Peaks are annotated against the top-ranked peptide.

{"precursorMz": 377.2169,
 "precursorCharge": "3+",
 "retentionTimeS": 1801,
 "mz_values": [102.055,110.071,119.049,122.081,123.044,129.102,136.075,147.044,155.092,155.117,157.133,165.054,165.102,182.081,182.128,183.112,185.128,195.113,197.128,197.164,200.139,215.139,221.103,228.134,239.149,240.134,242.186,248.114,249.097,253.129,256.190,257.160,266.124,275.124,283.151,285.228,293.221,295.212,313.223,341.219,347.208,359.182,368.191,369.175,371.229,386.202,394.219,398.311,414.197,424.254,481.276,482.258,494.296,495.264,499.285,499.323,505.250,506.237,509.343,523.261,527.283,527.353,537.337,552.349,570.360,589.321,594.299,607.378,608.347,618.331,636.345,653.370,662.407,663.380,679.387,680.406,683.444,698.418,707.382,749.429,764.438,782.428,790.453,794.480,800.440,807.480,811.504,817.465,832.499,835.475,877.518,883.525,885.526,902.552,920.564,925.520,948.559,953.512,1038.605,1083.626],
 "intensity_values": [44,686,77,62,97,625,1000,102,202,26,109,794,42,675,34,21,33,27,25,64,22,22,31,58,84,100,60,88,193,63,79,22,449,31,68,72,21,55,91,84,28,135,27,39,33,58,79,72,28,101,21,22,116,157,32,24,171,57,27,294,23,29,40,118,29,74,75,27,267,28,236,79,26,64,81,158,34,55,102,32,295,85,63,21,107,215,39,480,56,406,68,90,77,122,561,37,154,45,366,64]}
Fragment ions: 182.081 = y1 +Y, 494.296 = y4 +KAL, 607.378 = y5 +I, 266.124 = b2 +HQ, 394.219 = b3 +K, 523.261 = b4 +E, 636.345 = b5 +I, 764.438 = b6 +K, 835.475 = b7 +A, 948.559 = b8 +L, 248.114 = b2-H2O, 249.097 = b2-NH3, 505.250 = b4-H2O, 506.237 = b4-NH3, 253.129 = b4-H2O^2+, 618.331 = b5-H2O, 817.465 = b7-H2O, 495.264 = a4, 608.347 = a5, 807.480 = a7, 920.564 = a8, 157.133 = internal AL-CO, 185.128 = internal AL, 200.139 = internal KA, 242.186 = internal IK, 257.160 = internal QK, 313.223 = internal IKA, 368.191 = internal QKE-H2O, 371.229 = internal KEI, 386.202 = internal QKE, 499.285 = internal QKEI, 499.323 = internal KEIK, 102.055 = immonium E, 110.071 = immonium H, 136.075 = immonium Y
Likeliest peptide: HQKEIKALY
How sure: 0.99
Modified residues: none
Formula: C52H84N14O14
Mass error: -0.2 ppm
Explained intensity: 56%
Cleavages seen: 7 of 8
Protein match: CAP-Gly domain-containing linker protein 1 (CLIP1, P30622)
Order not fixed by the main ion series: H1-Q2

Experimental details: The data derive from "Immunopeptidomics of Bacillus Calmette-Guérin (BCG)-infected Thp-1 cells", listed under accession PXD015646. The sample: organism: Homo sapiens infected with Mycobacterium bovis BCG; strain: THP-1; material: macrophage-like cells (PMA-differentiated); treatment: infection with BCG-GFP; extract: HLA class I-bound peptides (W6/32 immunoprecipitation); fraction: pooled even HPLC fractions. The samples were not digested with a protease. The mass spectrometer used for acquisition was Orbitrap Fusion Lumos.